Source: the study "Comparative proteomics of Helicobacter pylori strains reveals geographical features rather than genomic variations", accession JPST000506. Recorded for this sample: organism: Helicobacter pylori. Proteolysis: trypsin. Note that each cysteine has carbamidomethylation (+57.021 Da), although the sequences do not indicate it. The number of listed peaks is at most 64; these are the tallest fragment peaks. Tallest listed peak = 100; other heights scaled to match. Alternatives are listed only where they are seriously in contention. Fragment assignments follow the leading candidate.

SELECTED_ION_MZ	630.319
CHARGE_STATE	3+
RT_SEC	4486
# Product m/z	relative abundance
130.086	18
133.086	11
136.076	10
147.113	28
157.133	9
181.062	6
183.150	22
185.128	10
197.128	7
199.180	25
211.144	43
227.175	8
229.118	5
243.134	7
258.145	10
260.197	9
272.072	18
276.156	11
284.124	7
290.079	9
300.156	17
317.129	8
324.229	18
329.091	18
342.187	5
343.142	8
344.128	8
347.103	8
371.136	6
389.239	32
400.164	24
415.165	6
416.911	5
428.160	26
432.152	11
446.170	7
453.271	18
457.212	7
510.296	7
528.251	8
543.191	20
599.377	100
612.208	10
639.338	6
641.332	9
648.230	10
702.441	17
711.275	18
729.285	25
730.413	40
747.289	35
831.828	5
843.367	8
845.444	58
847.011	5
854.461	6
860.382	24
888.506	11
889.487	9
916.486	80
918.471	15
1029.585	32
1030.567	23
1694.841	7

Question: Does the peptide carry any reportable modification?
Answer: None.

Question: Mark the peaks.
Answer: 147.113 y1, 276.156 y2, 389.239 y3, 599.377 y5, 730.413 y6, 845.444 y7, 916.486 y8, 290.079 b2, 347.103 b3, 446.170 b4, 648.230 b6, 860.382 b8, 130.086 y1-NH3, 258.145 y2-H2O, 272.072 b2-H2O, 329.091 b3-H2O, 428.160 b4-H2O, 543.191 b5-H2O, 729.285 b7-H2O, 157.133 int. IA-CO, 183.150 int. PL-CO, 185.128 int. IA, 199.180 int. LI-CO, 211.144 int. PL, 227.175 int. LI, 243.134 int. IE, 300.156 int. IAD, 317.129 int. CGV, 324.229 int. PLI, 342.187 int. MPL, 344.128 int. DMP, 415.165 int. ADMP, 432.152 int. CGVD, 453.271 int. PLIE, 457.212 int. DMPL

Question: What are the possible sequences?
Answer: ECGVDSVLIADMPLIEK (99%)

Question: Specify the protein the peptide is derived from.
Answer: Tryptophan synthase alpha chain (trpA, Q9ZJV0, Helicobacter pylori), residues 118 to 134.